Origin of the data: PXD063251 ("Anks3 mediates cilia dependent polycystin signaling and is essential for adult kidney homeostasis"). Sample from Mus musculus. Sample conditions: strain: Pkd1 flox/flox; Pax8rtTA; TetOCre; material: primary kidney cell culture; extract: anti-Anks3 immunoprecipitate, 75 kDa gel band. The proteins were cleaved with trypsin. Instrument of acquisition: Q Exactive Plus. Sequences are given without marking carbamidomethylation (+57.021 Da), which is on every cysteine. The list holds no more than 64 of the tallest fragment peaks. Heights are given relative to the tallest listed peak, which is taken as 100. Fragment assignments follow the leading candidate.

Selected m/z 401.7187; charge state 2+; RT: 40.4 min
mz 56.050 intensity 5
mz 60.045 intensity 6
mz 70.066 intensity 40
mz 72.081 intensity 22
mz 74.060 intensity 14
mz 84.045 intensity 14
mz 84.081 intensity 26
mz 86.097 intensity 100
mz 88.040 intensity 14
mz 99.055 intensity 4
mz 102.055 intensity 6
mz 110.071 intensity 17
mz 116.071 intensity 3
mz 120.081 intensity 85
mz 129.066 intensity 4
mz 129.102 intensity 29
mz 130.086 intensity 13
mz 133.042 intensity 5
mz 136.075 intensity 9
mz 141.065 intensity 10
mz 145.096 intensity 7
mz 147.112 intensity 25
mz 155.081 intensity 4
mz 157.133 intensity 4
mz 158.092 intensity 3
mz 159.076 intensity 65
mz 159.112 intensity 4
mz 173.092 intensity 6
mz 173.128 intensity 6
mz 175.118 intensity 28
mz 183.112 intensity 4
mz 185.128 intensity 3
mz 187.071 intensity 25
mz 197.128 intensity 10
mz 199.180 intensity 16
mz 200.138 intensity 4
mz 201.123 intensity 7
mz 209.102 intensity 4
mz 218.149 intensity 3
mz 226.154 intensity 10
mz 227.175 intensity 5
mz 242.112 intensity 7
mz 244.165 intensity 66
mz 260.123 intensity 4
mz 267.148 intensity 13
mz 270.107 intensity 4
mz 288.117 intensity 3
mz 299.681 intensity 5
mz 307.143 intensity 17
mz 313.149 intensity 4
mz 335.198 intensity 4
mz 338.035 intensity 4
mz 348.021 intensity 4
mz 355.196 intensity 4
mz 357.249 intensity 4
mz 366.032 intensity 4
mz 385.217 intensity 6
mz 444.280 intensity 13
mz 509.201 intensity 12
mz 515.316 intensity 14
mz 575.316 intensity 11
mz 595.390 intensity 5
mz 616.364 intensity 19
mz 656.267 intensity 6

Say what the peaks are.
- y1, 147.112
- y2, 244.165
- y3, 357.249
- y4, 444.280
- y5, 515.316
- y6, 616.364
- b2, 187.071
- b3, 288.117
- y1-H2O, 129.102
- y1-NH3, 130.086
- y2-H2O, 226.154
- y6-H2O++, 299.681
- y7-H2O++, 335.198
- b3-H2O, 270.107
- a1, 88.040
- a2, 159.076
- a3, 260.123
- internal AT-CO, 145.096
- internal AT-H2O, 155.081
- internal AT, 173.092
- internal SL-CO, 173.128
- internal SL-H2O, 183.112
- internal SL, 201.123
- immonium S, 60.045
- immonium P, 70.066
- immonium T, 74.060
- immonium K-NH3, 84.081
- immonium L/I, 86.097

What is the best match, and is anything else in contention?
{"DATASLPK": 0.99}

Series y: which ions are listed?
y1, y2, y3, y4, y5 and y6.